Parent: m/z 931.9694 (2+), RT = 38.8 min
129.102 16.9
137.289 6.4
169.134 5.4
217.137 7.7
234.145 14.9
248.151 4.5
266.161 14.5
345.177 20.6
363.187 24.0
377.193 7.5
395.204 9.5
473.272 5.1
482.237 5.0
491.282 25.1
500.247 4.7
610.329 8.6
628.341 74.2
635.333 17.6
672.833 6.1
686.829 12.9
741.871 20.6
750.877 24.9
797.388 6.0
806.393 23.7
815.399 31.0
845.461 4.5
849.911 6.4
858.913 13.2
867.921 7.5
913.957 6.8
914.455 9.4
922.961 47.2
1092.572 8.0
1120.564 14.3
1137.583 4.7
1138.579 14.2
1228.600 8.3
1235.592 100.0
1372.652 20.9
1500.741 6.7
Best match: LMSFRPIKM(+31.99)DAQEHK 35%
Measured neutral mass: 1861.924 Da
Peak annotations: [(1228.600, "y10"), (635.333, "b5"), (845.461, "b7"), (858.913, "b14^2"), (129.102, "y1-18"), (266.161, "y2-18"), (395.204, "y3-18"), (849.911, "b14-18^2"), (217.137, "a2"), (922.961, "p-18^2")]

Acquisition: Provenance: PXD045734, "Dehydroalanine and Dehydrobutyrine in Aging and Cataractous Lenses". Organism of origin: Homo sapiens. Recorded for this sample: material: lens fiber cells; extract: urea-insoluble fraction; lens region: inner nucleus. Proteolysis was carried out with trypsin. The instrument was Q Exactive, and the fragmentation method was HCD.